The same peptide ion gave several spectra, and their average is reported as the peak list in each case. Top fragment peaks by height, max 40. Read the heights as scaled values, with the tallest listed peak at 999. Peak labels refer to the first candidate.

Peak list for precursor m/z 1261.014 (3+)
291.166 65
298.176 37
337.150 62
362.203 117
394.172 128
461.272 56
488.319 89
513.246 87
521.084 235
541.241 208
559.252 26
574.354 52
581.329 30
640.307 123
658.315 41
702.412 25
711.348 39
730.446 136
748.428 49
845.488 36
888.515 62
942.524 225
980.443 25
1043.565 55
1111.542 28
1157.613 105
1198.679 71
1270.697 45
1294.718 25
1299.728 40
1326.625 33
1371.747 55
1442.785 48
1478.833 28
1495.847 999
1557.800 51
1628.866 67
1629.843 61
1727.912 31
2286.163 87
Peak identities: y_3+ (291.17); y_4+ (362.20); y_5+ (461.27); y_6+ (574.35); y_8+ (730.45); y_10+ (942.52); y_11+ (1043.57); y_12+ (1157.61); y_13+ (1270.70); y_14+ (1371.75); y_15+ (1442.79); y_16+ (1557.80); y_17+ (1628.87); y_18+ (1727.91); y_23+ (2286.16); b_13-NH3+ (1478.83); int. PN[Deamidated]GVLV (581.33); y_17+ isotope (1629.84)
Call: QTHLINPHIILSKEPQGFVADATINTPN[Deamidated]GVLVASGK [probable, 90%]
PTMs: deamidation on N28
Elemental formula: C169H274N46O52
Calculated monoisotopic mass: 3780.0210 Da
Matched intensity: 35%

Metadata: The sample derives from Escherichia coli. Fragmentation used: HCD.